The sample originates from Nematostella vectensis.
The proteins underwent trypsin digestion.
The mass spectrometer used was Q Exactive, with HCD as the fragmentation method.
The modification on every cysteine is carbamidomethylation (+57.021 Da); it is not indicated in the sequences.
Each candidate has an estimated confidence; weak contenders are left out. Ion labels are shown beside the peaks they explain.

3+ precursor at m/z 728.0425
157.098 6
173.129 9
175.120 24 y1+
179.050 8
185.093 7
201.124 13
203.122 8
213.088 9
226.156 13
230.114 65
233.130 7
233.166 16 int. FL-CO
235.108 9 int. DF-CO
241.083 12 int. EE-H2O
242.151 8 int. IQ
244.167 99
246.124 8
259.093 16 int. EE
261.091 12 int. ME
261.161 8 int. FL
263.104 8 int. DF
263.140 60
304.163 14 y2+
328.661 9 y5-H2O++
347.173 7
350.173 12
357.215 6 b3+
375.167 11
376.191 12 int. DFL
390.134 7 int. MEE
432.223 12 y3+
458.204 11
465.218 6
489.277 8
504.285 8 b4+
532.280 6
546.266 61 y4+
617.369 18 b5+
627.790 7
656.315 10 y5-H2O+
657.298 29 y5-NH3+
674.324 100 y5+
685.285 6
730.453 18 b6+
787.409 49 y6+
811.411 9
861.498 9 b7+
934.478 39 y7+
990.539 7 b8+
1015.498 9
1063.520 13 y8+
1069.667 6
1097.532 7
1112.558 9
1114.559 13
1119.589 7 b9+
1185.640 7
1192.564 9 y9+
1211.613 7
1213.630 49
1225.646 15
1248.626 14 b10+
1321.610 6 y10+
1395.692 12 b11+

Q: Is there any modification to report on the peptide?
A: No.

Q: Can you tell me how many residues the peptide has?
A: Number of residues: 17.

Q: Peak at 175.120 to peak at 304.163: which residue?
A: Subtraction gives 129.043, which matches the residue mass of glutamate (E) (129.043).

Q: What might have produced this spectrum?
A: IKDFLLMEEEFIQNQER
How sure: 99%

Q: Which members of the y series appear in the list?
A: y1, y2, y3, y4, y5, y6, y7, y8, y9 and y10.

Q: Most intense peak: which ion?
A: For m/z 674.324, the assignment is y5+: the last 5 residues (QNQER), charge 1+.